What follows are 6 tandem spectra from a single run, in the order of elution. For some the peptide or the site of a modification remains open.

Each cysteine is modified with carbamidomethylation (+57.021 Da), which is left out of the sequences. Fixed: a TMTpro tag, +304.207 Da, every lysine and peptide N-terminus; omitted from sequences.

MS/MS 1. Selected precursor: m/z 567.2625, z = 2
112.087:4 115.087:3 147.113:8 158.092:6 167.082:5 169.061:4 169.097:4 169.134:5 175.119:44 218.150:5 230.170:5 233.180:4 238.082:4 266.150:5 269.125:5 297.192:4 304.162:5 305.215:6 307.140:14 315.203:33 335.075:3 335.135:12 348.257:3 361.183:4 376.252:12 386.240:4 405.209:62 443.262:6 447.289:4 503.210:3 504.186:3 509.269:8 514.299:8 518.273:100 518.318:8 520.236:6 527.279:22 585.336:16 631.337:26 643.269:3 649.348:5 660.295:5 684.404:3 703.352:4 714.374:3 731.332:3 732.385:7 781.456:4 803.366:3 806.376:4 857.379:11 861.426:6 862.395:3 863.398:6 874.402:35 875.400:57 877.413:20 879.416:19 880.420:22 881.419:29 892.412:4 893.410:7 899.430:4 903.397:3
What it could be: {"AAS(ph)DTER": "99%"}
Matched intensity: 39%; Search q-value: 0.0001; Measured neutral mass: 1132.510 Da
Ion assignments: 112.09 = R-NH3 immonium, 158.09 = y1-NH3, 175.12 = y1, 304.16 = y2, 305.22 = whole tag, 348.26 = a1, 376.25 = b1, 405.21 = y3, 447.29 = b2, 503.21 = y4-NH3, 518.27 = parent-H3PO4++, 520.24 = y4, 631.34 = b4-H3PO4, 660.30 = y6-H3PO4, 732.39 = b5-H3PO4, 861.43 = b6-H3PO4

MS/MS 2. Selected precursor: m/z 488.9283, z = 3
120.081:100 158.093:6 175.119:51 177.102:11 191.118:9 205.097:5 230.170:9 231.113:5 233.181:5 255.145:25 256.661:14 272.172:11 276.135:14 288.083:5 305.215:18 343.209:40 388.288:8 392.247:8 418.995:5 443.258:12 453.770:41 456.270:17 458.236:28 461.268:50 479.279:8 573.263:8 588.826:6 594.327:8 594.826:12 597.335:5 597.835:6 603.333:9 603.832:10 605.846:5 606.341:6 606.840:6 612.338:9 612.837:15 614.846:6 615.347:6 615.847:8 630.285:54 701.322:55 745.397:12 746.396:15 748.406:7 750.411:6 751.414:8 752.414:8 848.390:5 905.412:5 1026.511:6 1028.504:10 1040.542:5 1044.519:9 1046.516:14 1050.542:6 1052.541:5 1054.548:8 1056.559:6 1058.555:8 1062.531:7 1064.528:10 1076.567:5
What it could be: {"SS(ph)PSKDR": "95%"}
Matched intensity: 21%; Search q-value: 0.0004; Measured neutral mass: 1463.763 Da
Ion assignments: 158.09 = y1-NH3, 175.12 = y1, 305.22 = whole tag, 392.25 = b1, 453.77 = y5++, 456.27 = parent-H3PO4+++, 461.27 = b2-H3PO4

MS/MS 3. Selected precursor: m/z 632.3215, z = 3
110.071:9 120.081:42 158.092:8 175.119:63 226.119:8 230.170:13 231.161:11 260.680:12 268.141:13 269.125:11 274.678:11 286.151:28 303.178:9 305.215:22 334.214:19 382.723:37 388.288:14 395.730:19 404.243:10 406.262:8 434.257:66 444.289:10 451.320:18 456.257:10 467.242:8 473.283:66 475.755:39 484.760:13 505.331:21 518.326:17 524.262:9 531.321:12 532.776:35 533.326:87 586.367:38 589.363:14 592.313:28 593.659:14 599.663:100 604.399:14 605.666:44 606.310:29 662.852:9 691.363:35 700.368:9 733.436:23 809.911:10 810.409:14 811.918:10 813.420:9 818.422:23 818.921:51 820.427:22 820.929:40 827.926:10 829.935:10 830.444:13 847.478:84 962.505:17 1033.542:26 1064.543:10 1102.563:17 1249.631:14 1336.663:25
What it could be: {"RSFS(ph)ADNFIGIQR": "99%"}
Matched intensity: 54%; Measured neutral mass: 1893.943 Da
Ion assignments: 120.08 = F immonium, 158.09 = y1-NH3, 175.12 = y1, 231.16 = b1++, 274.68 = b2++, 286.15 = y2-NH3, 303.18 = y2, 305.22 = whole tag, 382.72 = b4-H3PO4++, 456.26 = y4-NH3, 473.28 = y4, 475.76 = b6-H3PO4++, 531.32 = b2-NH3, 532.78 = b7-H3PO4++, 586.37 = y5, 599.66 = parent-H3PO4+++, 606.31 = b8-H3PO4++, 662.85 = b9-H3PO4++, 691.36 = b10-H3PO4++, 733.44 = y6, 830.44 = y7-NH3, 847.48 = y7, 962.51 = y8, 1033.54 = y9, 1064.54 = b7-H3PO4, 1102.56 = y10-H3PO4, 1249.63 = y11-H3PO4, 1336.66 = y12-H3PO4

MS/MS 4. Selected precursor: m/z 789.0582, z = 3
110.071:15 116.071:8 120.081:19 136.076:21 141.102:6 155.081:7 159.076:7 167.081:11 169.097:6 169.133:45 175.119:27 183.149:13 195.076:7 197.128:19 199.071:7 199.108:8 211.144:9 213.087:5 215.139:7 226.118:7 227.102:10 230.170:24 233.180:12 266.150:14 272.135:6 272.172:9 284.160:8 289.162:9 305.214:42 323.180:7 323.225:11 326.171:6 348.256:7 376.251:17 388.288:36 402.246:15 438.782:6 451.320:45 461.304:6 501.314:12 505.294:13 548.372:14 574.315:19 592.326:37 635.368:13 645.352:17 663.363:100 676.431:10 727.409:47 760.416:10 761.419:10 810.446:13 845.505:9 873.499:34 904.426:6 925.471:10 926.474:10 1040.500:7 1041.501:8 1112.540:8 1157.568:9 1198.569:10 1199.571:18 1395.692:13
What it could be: {"AESAPLPVSADDT(ph)PEVLNR": "99%"}
Matched intensity: 64%; Measured neutral mass: 2364.153 Da
Ion assignments: 141.10 = internal-AP-CO, 159.08 = internal-SA, 169.10 = internal-AP, 169.13 = internal-PV-CO, 175.12 = y1, 183.15 = internal-PL-CO, 197.13 = internal-PV, 199.11 = internal-PE-CO, 211.14 = internal-PL, 227.10 = internal-PE, 266.15 = internal-PVS-H2O, 272.14 = y2-NH3, 284.16 = internal-PVS, 289.16 = y2, 305.21 = whole tag, 326.17 = internal-PEV, 348.26 = a1, 376.25 = b1, 402.25 = y3, 501.31 = y4, 505.29 = b2, 574.32 = b3-H2O, 592.33 = b3, 635.37 = a4, 645.35 = b4-H2O, 663.36 = b4, 727.41 = y6, 760.42 = b5, 810.45 = y7-H3PO4, 845.51 = a6, 873.50 = b6, 925.47 = y8-H3PO4, 926.47 = y8-H3PO4 13C, 1040.50 = y9-H3PO4, 1041.50 = y9-H3PO4 13C, 1198.57 = y11-H3PO4

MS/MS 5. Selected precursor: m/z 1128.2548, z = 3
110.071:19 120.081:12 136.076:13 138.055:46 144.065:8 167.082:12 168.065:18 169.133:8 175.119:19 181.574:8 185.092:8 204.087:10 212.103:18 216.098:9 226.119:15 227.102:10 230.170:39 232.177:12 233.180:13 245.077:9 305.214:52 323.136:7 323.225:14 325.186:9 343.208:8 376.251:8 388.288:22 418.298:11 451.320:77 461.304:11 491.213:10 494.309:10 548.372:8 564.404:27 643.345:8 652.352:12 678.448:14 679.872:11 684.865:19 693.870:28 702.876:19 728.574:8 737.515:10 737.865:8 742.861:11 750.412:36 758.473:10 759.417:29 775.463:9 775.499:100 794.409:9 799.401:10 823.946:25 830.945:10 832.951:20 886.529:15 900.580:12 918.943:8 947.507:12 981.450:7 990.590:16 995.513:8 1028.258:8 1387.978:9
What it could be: {"KYSSCS(ph)TIFLDDSTVSQPNLK": "55%", "KYSS(ph)CSTIFLDDSTVSQPNLK": "35%", "KYSSCST(ph)IFLDDSTVSQPNLK": "5%", "KYS(ph)SCSTIFLDDSTVSQPNLK": "5%"}
Measured neutral mass: 3381.743 Da
Ion assignments under the best match: 120.08 = F immonium, 136.08 = Y immonium, 305.21 = whole tag, 325.19 = internal-PNL, 451.32 = y1, 491.21 = internal-FLDD, 494.31 = b3++, 564.40 = y2, 652.35 = b6-H3PO4++, 678.45 = y3, 702.88 = b7-H3PO4++, 737.52 = b1, 742.86 = b7-H2O++, 758.47 = y4-NH3, 759.42 = b8-H3PO4++, 775.50 = y4, 799.40 = b8-H2O++, 832.95 = b9-H3PO4++, 886.53 = y5-NH3, 900.58 = b2, 990.59 = y6

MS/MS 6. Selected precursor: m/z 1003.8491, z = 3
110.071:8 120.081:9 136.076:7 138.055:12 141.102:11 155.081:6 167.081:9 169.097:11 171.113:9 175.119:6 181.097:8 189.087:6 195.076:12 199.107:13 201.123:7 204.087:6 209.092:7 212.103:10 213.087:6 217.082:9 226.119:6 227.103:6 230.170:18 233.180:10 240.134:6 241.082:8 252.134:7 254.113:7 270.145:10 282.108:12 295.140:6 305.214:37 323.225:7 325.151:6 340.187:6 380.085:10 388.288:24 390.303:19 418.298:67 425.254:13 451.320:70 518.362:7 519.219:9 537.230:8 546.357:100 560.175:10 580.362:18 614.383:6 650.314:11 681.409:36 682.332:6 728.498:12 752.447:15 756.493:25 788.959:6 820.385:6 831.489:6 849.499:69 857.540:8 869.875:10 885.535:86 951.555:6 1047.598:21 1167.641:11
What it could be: {"IQPLEPDS(ph)PTGLSENPTPATEK": "85%"}
Matched intensity: 74%; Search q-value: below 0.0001; Measured neutral mass: 3008.525 Da
Ion assignments: 141.10 = internal-PA-CO, 169.10 = internal-PA, 171.11 = internal-GL, 181.10 = internal-PT-H2O, 189.09 = internal-SE-CO, 199.11 = internal-PT, 201.12 = internal-LS, 209.09 = internal-EP-H2O, 212.10 = internal-NP, 213.09 = internal-PD, 217.08 = internal-SE, 226.12 = internal-QP, 227.10 = internal-EP, 252.13 = internal-TPA-H2O, 270.15 = internal-TPA, 305.21 = whole tag, 340.19 = internal-PLE, 380.09 = internal-PDS(ph), 390.30 = a1, 418.30 = b1, 425.25 = y5++, 451.32 = y1, 518.36 = a2, 546.36 = b2, 580.36 = y2, 681.41 = y3, 728.50 = a4, 752.45 = y4, 756.49 = b4, 831.49 = y5-H2O, 849.50 = y5, 857.54 = a5, 885.54 = b5, 1047.60 = y7

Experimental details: The sample originates from Homo sapiens. Sample conditions: material: cortical organoids. Digestion was done with trypsin. Instrument: Orbitrap Fusion Lumos, HCD.